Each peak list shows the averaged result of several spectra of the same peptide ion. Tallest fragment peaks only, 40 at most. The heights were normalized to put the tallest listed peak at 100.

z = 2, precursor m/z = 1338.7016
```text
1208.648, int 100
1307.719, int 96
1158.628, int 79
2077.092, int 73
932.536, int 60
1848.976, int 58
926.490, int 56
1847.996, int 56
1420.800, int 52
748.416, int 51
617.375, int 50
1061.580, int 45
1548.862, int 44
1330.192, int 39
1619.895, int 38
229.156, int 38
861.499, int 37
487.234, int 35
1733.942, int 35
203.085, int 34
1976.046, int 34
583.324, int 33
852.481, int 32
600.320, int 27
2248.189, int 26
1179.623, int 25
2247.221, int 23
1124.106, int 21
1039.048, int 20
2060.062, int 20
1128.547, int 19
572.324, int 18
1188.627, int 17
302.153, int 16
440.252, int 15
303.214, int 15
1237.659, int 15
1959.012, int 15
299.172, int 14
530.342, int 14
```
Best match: AMVQGITQNNAQIVFEALMSNLRK (99%)
Calculated mass: 2675.3887 Da
Cleavages seen: 20 of 23
Protein: Periplasmic chaperone PpiD (ppiD, P0ADY1)
Residues: 587-610
Residues the ladder does not order: A1-M2, N21-L22, R23-K24
Peak labels:
303.214 y(2)
530.342 y(4)
617.375 y(5)
748.416 y(6)
861.499 y(7)
932.536 y(8)
1061.580 y(9)
1208.648 y(10)
1307.719 y(11)
1420.800 y(12)
1548.862 y(13)
1619.895 y(14)
1733.942 y(15)
1847.996 y(16)
1976.046 y(17)
2077.092 y(18)
1039.048 y(18)++
1124.106 y(20)++
1237.659 y(22)++
203.085 b(2)
302.153 b(3)
487.234 b(5)
600.320 b(6)
1128.547 b(11)
1959.012 y(17)-NH3
1179.623 y(21)-NH3++
572.324 a(6)
1330.192 p-NH3++
299.172 int(QGI)
1848.976 y(16) isotope

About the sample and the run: The biological source of the sample is Escherichia coli. Fragmentation: HCD.